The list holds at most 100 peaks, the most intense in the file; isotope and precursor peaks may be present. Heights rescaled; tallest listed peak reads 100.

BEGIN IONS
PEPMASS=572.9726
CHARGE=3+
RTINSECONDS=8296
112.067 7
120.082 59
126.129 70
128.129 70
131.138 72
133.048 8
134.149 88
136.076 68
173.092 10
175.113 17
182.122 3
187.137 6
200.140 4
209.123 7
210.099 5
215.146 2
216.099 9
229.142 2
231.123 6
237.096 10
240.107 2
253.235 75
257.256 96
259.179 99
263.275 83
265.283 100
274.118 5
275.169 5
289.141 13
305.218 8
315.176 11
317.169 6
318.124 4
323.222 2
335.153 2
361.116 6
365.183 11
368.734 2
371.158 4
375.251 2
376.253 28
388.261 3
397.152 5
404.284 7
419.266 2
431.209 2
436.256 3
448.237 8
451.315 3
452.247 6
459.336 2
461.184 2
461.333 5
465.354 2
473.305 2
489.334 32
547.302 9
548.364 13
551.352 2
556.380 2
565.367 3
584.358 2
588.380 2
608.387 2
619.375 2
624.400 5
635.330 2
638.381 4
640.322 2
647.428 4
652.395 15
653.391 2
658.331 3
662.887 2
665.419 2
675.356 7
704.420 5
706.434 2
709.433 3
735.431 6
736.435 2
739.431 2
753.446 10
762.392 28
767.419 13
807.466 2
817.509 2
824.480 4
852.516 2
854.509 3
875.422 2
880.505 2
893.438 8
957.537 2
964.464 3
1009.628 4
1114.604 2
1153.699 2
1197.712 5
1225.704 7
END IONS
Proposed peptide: [+304.2071]-AIYTAMSQVLC[+57.0215]R, 99%
Mods: a TMTpro tag on the N-terminus and carbamidomethylation on C11; Molecular formula: C68[13C]7H126N18[15N]2O21S2; Share of listed intensity explained: 40%; Backbone bonds with an ion: 10 of 11; Precursor neutral mass: 1715.896 Da
Peak annotations: tag reporter (126.129), tag reporter (128.129), tag reporter (131.138), tag reporter (134.149), imm Y (136.076), y2-NH3 (318.124), y2 (335.153), b1 (376.253), y3-NH3 (431.209), y3 (448.237), a2 (461.333), b2 (489.334), y4 (547.302), a3 (624.400), b3 (652.395), y5-NH3 (658.331), y5 (675.356), b4-H2O (735.431), b4-H2O 13C (736.435), b4 (753.446), y6 (762.392), b5 (824.480), y7-H2O (875.422), y7 (893.438), y8 (964.464)

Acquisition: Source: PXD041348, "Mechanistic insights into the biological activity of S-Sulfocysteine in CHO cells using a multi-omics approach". The analysed material came from Cricetulus griseus. Experimental condition: run type: fraction series; strain: CHO-K1 GS; material: cells; extract: tryptic peptides, high pH reversed-phase fraction; fraction: fraction 4. Peptides were produced with trypsin as the protease. Acquisition instrument: timsTOF Pro.